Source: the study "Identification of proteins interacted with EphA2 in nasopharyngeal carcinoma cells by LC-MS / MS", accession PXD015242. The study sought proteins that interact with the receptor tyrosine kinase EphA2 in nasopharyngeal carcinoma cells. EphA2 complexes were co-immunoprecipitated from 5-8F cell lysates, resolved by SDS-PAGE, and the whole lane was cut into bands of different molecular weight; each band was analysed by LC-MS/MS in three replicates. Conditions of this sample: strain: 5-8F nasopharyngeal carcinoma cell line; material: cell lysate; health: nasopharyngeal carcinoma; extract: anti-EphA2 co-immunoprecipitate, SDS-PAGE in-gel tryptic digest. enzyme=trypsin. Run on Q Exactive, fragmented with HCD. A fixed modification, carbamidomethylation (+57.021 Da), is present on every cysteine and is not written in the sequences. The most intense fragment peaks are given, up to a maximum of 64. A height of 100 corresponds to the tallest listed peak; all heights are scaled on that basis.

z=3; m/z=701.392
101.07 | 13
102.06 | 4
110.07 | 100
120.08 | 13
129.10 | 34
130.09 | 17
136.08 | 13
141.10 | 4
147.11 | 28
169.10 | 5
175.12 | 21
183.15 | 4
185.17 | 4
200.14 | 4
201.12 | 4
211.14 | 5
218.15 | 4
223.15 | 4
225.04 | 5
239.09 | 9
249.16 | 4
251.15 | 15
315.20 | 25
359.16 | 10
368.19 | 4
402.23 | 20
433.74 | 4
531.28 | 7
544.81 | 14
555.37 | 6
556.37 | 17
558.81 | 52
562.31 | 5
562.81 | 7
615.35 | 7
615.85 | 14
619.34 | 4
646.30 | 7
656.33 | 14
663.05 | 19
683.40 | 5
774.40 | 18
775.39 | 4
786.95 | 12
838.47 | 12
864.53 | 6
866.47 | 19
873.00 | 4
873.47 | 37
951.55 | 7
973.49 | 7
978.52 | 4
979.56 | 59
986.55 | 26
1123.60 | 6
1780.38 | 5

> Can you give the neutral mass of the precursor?
Evaluating 3 × (m/z − 1.00728) gives 2101.154 Da.

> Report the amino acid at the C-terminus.
Lysine, i.e. K.

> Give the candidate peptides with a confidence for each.
DSRPLSPILHIVKDESPAK
P(correct): 0.99
Runners-up: none in contention

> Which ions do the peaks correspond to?
- immonium E, 102.06
- immonium H, 110.07
- y(1)-H2O, 129.10
- y(1)-NH3, 130.09
- int PA-CO, 141.10
- y(1), 147.11
- int PA, 169.10
- int PL-CO, 183.15
- y(2)-H2O, 200.14
- y(2)-NH3, 201.12
- int PL, 211.14
- y(2), 218.15
- int LH-CO, 223.15
- int LH, 251.15
- y(3), 315.20
- b(3), 359.16
- b(7)-H2O^2, 368.19
- y(4), 402.23
- b(8)^2, 433.74
- y(5), 531.28
- b(10)^2, 558.81
- y(10)^2, 562.31
- y(10)^2 iso1, 562.81
- b(11)^2, 615.35
- y(6), 646.30
- b(6), 656.33
- y(18)^3, 663.05
- y(7), 774.40
- b(8), 866.47
- y(8), 873.47
- a(9), 951.55
- b(18)^2, 978.52
- b(9), 979.56
- y(9), 986.55
- y(10), 1123.60